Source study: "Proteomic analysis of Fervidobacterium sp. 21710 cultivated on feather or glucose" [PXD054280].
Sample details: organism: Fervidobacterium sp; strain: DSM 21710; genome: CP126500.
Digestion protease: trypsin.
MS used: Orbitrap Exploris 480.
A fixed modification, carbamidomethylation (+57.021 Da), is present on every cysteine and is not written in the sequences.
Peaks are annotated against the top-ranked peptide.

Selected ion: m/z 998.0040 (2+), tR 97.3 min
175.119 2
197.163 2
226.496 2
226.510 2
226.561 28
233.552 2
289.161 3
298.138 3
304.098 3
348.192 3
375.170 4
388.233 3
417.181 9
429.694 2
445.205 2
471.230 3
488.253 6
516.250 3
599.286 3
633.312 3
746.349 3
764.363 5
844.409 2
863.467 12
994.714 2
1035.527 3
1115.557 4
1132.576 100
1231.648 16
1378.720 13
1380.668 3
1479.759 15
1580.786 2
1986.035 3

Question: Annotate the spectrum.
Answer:
175.119 y(1)
289.161 y(2)
388.233 y(3)
863.467 y(7)
1035.527 y(9)
1132.576 y(10)
1231.648 y(11)
1378.720 y(12)
1479.759 y(13)
417.181 b(4)
516.250 b(5)
764.363 b(7)
1115.557 y(10)-NH3
599.286 b(6)-H2O
746.349 b(7)-H2O
488.253 a(5)
304.098 int(GMD)
348.192 int(VTF)

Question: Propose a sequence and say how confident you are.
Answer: LGMDVTFVPGDFNTLVNR
Posterior probability: 99%
Also possible: none close

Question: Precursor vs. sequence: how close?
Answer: m/z (calc) = 998.0039; error = +0.2 ppm.

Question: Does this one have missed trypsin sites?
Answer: No missed cleavages.

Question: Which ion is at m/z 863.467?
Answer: Peak at m/z 863.467, assigned y(7): the last 7 residues (FNTLVNR), charge 1+.

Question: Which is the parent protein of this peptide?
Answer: Peptide ABC transporter substrate-binding protein (JM64_06400, A0A172T3M8, Fervidobacterium pennivorans), residues 429 to 446; the same sequence is also encoded elsewhere (other genes: 1).